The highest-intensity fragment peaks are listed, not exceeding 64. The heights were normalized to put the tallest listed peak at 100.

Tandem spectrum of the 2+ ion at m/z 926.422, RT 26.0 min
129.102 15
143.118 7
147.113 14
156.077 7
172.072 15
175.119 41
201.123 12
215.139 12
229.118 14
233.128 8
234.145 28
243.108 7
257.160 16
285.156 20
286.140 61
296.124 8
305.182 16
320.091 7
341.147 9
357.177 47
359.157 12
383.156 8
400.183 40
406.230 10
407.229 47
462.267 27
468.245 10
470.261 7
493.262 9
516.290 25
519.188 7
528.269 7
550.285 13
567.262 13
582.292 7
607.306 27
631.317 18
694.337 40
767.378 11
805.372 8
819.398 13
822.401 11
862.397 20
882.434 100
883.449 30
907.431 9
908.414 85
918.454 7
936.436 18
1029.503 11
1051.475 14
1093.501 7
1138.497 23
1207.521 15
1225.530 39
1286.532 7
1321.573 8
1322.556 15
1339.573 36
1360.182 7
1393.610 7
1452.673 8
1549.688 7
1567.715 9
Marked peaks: 129.102: y1-H2O, 147.113: y1, 172.072: b2, 234.145: y2, 257.160: a3, 285.156: b3, 286.140: int. GLD, 305.182: y3, 400.183: b4, 406.230: y4, 493.262: y5, 550.285: y6, 607.306: y7, 694.337: y8, 805.372: y9-NH3, 822.401: y9, 936.436: y10, 1051.475: y11, 1138.497: y12, 1207.521: y13-H2O, 1225.530: y13, 1321.573: y14-H2O, 1322.556: y14-NH3, 1339.573: y14
Best hit: [Carbamyl]-AGLDLNSSDNQSGGSTASK (confidence 0.99)
Modified residues: carbamylation on the N-terminus
Backbone bonds with an ion: 17 of 18
Source protein: ATP-dependent RNA helicase DDX3X (DDX3X, O00571)
Location: 17-35
Species: Homo sapiens
Precursor neutral mass: 1850.829 Da

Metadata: Taxon: Homo sapiens. The sample: clinical group: histologically normal; time: adult; material: monocytes; extract: basic reversed-phase peptide fractionation; method: basic reversed-phase fractionation, LTQ Orbitrap Elite; fraction: 15. For these spectra the fragmentation method was HCD.